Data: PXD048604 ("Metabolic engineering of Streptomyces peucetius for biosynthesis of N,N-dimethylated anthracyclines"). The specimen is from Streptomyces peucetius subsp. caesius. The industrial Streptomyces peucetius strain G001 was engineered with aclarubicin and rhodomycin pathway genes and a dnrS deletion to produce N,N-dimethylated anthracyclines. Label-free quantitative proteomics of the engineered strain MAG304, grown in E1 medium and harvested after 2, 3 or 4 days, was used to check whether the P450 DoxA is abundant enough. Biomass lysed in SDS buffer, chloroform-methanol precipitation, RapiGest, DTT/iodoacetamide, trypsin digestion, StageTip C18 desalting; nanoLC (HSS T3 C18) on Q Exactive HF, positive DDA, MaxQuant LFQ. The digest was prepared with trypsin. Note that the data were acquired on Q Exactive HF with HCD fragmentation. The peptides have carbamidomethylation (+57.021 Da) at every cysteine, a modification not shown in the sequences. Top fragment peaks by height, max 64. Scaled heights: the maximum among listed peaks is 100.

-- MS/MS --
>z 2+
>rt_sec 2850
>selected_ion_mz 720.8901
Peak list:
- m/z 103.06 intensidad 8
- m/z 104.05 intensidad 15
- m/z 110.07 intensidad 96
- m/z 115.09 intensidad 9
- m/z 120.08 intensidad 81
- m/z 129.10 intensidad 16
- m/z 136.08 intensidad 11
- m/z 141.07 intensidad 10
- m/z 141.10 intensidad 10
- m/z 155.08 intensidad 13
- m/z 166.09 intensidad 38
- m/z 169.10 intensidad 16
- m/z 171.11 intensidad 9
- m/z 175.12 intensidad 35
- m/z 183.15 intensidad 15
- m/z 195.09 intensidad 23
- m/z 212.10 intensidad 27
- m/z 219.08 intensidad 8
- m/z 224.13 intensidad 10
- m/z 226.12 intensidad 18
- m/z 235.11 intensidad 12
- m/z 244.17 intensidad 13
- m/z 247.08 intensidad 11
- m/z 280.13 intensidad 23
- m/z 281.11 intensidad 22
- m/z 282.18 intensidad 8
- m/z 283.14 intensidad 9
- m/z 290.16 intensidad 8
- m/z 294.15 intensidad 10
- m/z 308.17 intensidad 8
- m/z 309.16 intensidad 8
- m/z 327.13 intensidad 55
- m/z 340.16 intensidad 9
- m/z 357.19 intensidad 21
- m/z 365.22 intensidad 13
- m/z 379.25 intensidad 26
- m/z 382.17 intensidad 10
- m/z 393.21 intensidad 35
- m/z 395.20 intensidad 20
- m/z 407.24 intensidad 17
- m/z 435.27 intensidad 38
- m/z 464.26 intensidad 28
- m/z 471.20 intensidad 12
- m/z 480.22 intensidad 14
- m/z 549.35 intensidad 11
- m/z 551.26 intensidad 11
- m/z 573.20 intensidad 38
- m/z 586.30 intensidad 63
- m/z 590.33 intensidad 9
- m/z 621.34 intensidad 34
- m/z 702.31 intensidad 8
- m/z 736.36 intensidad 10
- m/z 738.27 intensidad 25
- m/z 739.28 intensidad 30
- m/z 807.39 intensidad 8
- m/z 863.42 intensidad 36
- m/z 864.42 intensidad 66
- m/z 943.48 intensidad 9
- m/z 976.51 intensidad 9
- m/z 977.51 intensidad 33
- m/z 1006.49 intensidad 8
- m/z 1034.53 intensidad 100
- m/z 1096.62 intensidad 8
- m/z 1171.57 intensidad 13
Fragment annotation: y1 +R at 175.12, y3 +FL at 435.27, y5 +AD at 621.34, y6 +D at 736.36, y7 +A at 807.39, y8 +G at 864.42, y9 +L at 977.51, y10 +G at 1034.53, y11++ +H at 586.30, b2 +LG at 171.11, b4 +VH at 407.24, b5 +G at 464.26, b11 at 1006.49, a4 at 379.25, internal-HG at 195.09, internal-GVH at 294.15, internal-HGL at 308.17, Imm-H at 110.07, Imm-F at 120.08
Peptide call: LGVHGLGADADFLR
Match probability: 65%
Lower-ranked matches: IGVHGLGADADFLR (25%)